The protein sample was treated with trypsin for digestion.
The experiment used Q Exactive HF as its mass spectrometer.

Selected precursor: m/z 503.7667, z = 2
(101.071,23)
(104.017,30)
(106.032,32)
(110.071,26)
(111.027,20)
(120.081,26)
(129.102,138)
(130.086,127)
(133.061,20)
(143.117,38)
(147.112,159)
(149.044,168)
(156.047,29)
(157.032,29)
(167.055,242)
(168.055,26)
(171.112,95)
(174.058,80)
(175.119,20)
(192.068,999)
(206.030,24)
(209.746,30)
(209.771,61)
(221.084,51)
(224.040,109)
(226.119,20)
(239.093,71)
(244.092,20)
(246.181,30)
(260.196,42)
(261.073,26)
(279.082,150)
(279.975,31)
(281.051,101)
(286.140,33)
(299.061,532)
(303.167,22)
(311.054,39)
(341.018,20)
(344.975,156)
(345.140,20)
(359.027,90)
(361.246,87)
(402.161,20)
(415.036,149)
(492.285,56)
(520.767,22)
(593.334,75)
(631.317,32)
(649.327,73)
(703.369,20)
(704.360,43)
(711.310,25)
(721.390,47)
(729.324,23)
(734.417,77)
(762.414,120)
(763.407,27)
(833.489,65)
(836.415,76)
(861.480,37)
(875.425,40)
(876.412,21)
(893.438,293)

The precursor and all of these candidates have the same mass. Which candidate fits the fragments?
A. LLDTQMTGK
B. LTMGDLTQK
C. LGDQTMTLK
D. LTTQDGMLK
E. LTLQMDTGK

LGDQTMTLK, labeled C.

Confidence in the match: 99%
Fragment annotation:
mz,ion
893.438,y8
147.112,y1
129.102,y1-H2O
130.086,y1-NH3
171.112,b2
361.246,y3
836.415,y7
593.334,y5
492.285,y4
721.390,y6
704.360,y6-NH3
260.196,y2
875.425,y8-H2O
143.117,a2
286.140,b3
101.071,imm(Q)
729.324,b7-H2O
876.412,y8-NH3
345.140,internal-DQT
402.161,internal-GDQT
703.369,y6-H2O